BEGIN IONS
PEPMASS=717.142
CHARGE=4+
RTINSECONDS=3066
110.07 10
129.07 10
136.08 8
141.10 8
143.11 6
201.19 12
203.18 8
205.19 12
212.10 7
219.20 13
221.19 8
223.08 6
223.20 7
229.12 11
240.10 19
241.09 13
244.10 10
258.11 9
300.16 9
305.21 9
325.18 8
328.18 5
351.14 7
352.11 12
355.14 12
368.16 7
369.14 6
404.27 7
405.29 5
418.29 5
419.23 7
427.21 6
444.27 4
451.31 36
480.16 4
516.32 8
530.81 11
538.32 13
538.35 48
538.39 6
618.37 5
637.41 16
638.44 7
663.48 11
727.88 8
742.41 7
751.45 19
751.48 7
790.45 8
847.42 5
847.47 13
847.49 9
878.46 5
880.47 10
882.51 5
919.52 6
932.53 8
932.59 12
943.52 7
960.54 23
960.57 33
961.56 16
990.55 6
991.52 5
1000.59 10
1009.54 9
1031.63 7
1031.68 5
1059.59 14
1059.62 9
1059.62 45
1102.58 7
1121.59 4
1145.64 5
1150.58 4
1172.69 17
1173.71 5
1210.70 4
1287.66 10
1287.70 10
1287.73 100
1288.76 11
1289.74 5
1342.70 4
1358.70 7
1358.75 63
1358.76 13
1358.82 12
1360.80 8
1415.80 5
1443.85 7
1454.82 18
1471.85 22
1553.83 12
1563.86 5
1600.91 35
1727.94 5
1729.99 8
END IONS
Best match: [+304.2054]-RTPMGIVLDALEQQEENVSK[+304.2054]
Est. probability: 99%
Modified residues: an iTRAQ 8-plex tag on the N-terminus and an iTRAQ 8-plex tag on K20
Elemental formula: C109[13C]14H209N33[15N]2O40S
Matched intensity: 40%
Bond coverage: 14 of 19
Taxon: Felis catus
Neutral mass: 2864.539 Da
Stretches of unproven order: R1-M4
Fragment assignments: 451.31 = y1 | 538.35 = y2 | 637.41 = y3 | 751.45 = y4 | 1009.54 = y6 | 847.42 = y12^2 | 790.45 = b4 | 847.47 = b5 | 960.57 = b6 | 1059.62 = b7 | 1172.69 = b8 | 1287.73 = b9 | 1358.76 = b10 | 1471.85 = b11 | 1600.91 = b12 | 991.52 = y6-H2O | 943.52 = b6-NH3 | 1454.82 = b11-NH3 | 1031.63 = a7 | 1443.85 = a11

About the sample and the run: The sample analysed here came from Felis catus. Experimental condition: time: 7 days post-infection. enzyme=trypsin. Run on TripleTOF 5600.